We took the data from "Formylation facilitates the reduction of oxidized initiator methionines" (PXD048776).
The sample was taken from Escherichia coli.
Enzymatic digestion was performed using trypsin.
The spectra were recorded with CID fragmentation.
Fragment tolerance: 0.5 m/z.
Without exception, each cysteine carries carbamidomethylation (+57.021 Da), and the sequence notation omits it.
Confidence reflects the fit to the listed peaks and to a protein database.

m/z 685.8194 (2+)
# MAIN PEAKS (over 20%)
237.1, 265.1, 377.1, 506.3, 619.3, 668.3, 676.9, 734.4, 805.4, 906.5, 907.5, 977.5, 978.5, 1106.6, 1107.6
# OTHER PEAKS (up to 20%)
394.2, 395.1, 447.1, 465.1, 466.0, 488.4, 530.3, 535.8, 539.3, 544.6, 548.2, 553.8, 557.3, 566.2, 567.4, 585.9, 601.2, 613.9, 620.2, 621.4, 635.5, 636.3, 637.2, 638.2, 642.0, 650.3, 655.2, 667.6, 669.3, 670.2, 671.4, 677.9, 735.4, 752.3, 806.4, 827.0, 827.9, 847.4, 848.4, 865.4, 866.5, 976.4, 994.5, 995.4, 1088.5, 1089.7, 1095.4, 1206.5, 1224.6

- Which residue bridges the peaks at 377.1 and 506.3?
  A difference of 129.2 is observed; it matches glutamate (E), residue mass 129.0.

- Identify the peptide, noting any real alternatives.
  TYEATADLETEK (firm)

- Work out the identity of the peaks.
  [(237.1, "a(2)"), (265.1, "b(2)"), (377.1, "y(3)"), (394.2, "b(3)"), (395.1, "b(3) M+1"), (447.1, "b(4)-H2O"), (465.1, "b(4)"), (466.0, "b(4) M+1"), (506.3, "y(4)"), (548.2, "b(5)-H2O"), (553.8, "y(10)++"), (566.2, "b(5)"), (619.3, "y(5)"), (620.2, "y(5) M+1"), (635.5, "y(11)++"), (637.2, "b(6)"), (638.2, "b(6) M+1"), (676.9, "prec-H2O++"), (734.4, "y(6)"), (735.4, "y(6) M+1"), (752.3, "b(7)"), (805.4, "y(7)"), (806.4, "y(7) M+1"), (847.4, "b(8)-H2O"), (865.4, "b(8)"), (866.5, "b(8) M+1"), (906.5, "y(8)"), (907.5, "y(8) M+1"), (976.4, "b(9)-H2O"), (977.5, "y(9)"), (978.5, "y(9) M+1"), (994.5, "b(9)"), (995.4, "b(9) M+1"), (1088.5, "y(10)-H2O"), (1089.7, "y(10)-H2O M+1"), (1095.4, "b(10)"), (1106.6, "y(10)"), (1107.6, "y(10) M+1"), (1206.5, "b(11)-H2O"), (1224.6, "b(11)")]

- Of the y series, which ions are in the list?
  y3, y4, y5, y6, y7, y8, y9, y10 and y11.

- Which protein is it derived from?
  Uracil phosphoribosyltransferase (upp, P0A8F2), residues 40 to 51.

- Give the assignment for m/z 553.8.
  Peak at m/z 553.8, assigned y(10)++: the last 10 residues (EATADLETEK), charge 2+.

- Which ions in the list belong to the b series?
  b2, b3, b4, b5, b6, b7, b8, b9, b10 and b11.